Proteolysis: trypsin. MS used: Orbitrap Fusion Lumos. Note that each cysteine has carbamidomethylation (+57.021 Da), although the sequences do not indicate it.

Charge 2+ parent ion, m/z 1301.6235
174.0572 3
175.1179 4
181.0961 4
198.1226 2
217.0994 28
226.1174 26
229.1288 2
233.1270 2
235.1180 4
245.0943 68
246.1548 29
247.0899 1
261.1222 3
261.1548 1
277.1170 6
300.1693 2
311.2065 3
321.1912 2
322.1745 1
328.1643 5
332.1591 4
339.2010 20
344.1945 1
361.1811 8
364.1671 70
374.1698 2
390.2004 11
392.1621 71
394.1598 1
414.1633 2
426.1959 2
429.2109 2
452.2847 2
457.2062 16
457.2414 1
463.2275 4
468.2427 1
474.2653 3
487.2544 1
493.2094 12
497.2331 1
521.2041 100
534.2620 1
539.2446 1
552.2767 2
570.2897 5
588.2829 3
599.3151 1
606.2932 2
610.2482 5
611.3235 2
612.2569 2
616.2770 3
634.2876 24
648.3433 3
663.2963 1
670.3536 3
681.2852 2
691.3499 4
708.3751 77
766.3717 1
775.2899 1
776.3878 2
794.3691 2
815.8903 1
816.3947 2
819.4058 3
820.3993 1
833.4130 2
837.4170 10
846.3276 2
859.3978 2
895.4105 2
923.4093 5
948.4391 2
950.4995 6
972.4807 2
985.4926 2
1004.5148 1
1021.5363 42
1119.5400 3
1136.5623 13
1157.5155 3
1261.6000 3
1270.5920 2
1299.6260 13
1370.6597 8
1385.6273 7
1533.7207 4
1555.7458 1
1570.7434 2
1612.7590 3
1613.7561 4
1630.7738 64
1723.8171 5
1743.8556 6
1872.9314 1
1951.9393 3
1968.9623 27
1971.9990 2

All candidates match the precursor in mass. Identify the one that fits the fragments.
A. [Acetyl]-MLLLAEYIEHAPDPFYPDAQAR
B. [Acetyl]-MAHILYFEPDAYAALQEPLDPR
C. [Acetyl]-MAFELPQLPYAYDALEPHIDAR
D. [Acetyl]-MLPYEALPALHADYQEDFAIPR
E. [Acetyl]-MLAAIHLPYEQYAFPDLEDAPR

(C)
The b and y ions that match come to 5 for A, 4 for B, 24 for C, 2 for D and 3 for E.

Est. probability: 0.99
Interpreted peaks: 521.2041 [b4], 708.3751 [y6], 392.1621 [b3], 364.1671 [a3], 245.0943 [b2], 1630.7738 [y14], 1021.5363 [y9], 246.1548 [y2], 217.0994 [a2], 1968.9623 [y17], 226.1174 [PQ internal], 634.2876 [b5], 339.2010 [LPQ internal], 1136.5623 [y10], 1299.6260 [y11], 493.2094 [a4], 390.2004 [FEL internal], 837.4170 [y7], 1370.6597 [y12], 361.1811 [y3], 950.4995 [y8], 1743.8556 [y15], 277.1170 [FE internal], 610.2482 [PYAYD internal], 235.1180 [PH internal], 175.1179 [y1], 1533.7207 [y13], 691.3499 [y6-NH3], 463.2275 [PHID internal], 1613.7561 [y14-NH3], 332.1591 [PYA internal], 1119.5400 [y10-NH3], 174.0572 [b1], 616.2770 [b5-H2O], 474.2653 [y4], 670.3536 [PQLPYA internal], 819.4058 [y7-H2O], 1612.7590 [y14-H2O], 261.1222 [PY internal], 1951.9393 [y17-NH3], 681.2852 [PYAYDA internal], 611.3235 [y5], 198.1226 [PQ-CO internal], 452.2847 [LPQL internal], 972.4807 [b8], 816.3947 [y14 2+ iso1], 233.1270 [PY-CO internal], 859.3978 [b7], 606.2932 [a5], 229.1288 [y2-NH3], 487.2544 [FELP internal], 457.2414 [y4-NH3], 815.8903 [y14 2+], 1004.5148 [y9-NH3], 534.2620 [PHIDA internal], 468.2427 [ELPQ internal], 599.3151 [PQLPY internal]